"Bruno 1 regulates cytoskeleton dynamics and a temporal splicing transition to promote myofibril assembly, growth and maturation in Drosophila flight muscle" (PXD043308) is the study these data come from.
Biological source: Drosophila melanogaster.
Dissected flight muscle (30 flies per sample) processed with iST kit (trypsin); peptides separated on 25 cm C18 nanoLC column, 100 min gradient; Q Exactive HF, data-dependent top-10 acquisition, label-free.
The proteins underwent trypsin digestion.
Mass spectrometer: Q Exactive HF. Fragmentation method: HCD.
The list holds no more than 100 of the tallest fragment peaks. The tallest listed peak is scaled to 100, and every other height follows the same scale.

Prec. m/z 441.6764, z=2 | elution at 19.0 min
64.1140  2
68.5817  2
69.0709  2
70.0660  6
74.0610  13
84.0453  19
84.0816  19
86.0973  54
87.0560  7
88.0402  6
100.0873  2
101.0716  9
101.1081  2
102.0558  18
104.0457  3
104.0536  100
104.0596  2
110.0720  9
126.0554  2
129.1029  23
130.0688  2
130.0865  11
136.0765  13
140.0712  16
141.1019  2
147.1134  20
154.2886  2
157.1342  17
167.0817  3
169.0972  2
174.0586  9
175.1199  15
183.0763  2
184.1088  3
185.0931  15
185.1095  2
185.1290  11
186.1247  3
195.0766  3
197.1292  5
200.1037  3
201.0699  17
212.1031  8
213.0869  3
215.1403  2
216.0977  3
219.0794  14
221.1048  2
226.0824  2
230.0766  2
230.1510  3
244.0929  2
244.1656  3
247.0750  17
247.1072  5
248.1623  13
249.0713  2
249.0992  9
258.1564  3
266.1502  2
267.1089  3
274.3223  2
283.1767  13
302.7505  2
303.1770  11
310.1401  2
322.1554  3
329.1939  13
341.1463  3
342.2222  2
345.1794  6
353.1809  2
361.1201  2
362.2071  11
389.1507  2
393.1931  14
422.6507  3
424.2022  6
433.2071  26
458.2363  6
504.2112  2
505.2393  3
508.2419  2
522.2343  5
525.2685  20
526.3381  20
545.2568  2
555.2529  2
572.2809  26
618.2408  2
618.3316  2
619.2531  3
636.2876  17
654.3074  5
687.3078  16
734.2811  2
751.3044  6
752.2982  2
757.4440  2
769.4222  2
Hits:
* MDNEAM[Oxidation]R - 99%
Calculated monoisotopic mass: 881.3371 Da; Error: +1.3 ppm; Bonds covered: 6 of 6
Annotation:
mz,ion
104.0536,Imm-M
572.2809,y5-CH4SO+
84.0453,Imm-E-H2O
102.0558,Imm-E
636.2876,y5+
247.0750,b2+
687.3078,y6-CH4SO+
175.1199,y1+
219.0794,a2+
393.1931,y3+
329.1939,y3-CH4SO+
87.0560,Imm-N
458.2363,y4-CH4SO+
751.3044,y6+
88.0402,Imm-D
522.2343,y4+
258.1564,y2-CH4SO+
322.1554,y2+
619.2531,y5-NH3+
734.2811,y6-NH3+
361.1201,b3+